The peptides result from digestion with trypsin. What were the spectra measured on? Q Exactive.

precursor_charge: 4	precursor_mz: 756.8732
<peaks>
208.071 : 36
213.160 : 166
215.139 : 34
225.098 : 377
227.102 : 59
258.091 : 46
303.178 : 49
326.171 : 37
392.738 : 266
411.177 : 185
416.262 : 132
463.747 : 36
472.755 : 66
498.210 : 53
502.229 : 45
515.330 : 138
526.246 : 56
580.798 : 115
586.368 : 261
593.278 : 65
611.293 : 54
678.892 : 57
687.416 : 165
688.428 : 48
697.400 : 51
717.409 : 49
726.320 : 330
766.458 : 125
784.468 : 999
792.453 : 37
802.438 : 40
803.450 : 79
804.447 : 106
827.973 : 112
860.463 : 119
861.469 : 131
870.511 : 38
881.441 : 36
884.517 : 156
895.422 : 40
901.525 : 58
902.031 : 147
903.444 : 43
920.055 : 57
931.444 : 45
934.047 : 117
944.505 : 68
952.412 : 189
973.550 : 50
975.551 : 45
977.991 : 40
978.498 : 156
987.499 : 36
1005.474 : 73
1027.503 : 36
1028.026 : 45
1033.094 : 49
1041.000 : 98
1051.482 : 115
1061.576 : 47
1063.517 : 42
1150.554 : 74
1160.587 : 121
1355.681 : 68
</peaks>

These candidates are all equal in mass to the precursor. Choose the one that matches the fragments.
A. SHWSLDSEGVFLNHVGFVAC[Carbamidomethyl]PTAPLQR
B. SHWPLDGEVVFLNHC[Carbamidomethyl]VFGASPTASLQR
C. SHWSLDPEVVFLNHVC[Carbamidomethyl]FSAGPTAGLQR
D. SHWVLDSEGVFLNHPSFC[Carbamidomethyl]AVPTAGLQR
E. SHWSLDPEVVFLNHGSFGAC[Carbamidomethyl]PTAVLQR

E: SHWSLDPEVVFLNHGSFGAC[Carbamidomethyl]PTAVLQR. Ion matches (b and y): 7 for A, 4 for B, 12 for C, 5 for D and 21 for E.

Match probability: 99%
Peak annotations:
| m/z | ion |
|---|---|
| 784.468 | y7 |
| 225.098 | b2 |
| 726.320 | b6 |
| 392.738 | y7++ |
| 586.368 | y5 |
| 952.412 | b8 |
| 411.177 | b3 |
| 213.160 | VL internal |
| 687.416 | y6 |
| 978.498 | y18-H2O++ |
| 515.330 | y4 |
| 416.262 | y3 |
| 766.458 | y7-H2O |
| 1051.482 | b9 |
| 1041.000 | b19++ |
| 1150.554 | b10 |
| 1005.474 | b18++ |
| 944.505 | y8 |
| 472.755 | y8++ |
| 593.278 | b5-H2O |
| 227.102 | PE internal |
| 526.246 | b9++ |
| 611.293 | b5 |
| 498.210 | b4 |
| 303.178 | y2 |
| 258.091 | C[Carbamidomethyl]P internal |
| 502.229 | WSLD internal |
| 1028.026 | y19-H2O++ |
| 326.171 | LDP internal |
| 463.747 | y8-H2O++ |
| 987.499 | y18++ |